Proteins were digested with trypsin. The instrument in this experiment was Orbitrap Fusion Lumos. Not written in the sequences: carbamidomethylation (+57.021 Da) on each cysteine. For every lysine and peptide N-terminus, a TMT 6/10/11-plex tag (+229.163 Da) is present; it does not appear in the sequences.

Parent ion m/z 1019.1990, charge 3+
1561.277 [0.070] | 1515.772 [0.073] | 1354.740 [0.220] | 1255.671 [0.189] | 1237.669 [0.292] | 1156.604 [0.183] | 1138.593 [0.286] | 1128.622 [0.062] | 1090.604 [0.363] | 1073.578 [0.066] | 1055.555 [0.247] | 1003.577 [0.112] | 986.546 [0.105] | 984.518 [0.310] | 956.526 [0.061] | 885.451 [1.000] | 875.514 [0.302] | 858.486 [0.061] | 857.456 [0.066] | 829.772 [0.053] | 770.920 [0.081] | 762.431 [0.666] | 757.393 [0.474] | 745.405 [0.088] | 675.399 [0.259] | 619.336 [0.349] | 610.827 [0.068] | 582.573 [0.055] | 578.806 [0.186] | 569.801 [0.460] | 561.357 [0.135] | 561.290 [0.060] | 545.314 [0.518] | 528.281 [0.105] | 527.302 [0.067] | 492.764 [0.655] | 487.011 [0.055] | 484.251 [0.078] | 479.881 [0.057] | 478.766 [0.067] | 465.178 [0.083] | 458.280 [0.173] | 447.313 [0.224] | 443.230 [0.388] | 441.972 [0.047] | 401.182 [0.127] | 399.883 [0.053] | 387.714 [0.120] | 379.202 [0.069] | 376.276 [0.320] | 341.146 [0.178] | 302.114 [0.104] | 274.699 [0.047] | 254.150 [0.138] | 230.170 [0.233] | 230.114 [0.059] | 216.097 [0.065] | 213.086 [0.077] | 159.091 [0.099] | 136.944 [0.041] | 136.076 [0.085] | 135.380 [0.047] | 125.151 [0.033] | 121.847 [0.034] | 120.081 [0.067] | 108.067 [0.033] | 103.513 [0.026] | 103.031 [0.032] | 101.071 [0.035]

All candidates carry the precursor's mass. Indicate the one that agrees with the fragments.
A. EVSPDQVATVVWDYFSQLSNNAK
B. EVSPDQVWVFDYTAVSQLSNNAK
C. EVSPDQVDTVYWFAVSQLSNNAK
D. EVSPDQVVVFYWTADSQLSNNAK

Answer: A

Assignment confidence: 0.99
Annotated peaks:
101.071  immonium Q
120.081  immonium F
136.076  immonium Y
159.091  immonium W
213.086  internal PD
216.097  internal SQ
230.170  cleaved tag
302.114  internal WD
341.146  internal PDQ
376.276  y1
401.182  internal VWD
447.313  y2
458.280  b2
465.178  internal WDY
527.302  b3-H2O
545.314  b3
561.357  y3
610.827  y9-NH3 2+
619.336  y9 2+
675.399  y4
745.405  y5-NH3
757.393  b5
762.431  y5
857.456  a6
858.486  y6-NH3
875.514  y6
885.451  b6
956.526  a7
984.518  b7
986.546  y7-NH3
1003.577  y7
1055.555  b8
1073.578  y8-NH3
1090.604  y8
1138.593  b9-H2O
1156.604  b9
1237.669  y9
1255.671  b10
1354.740  b11
1515.772  y11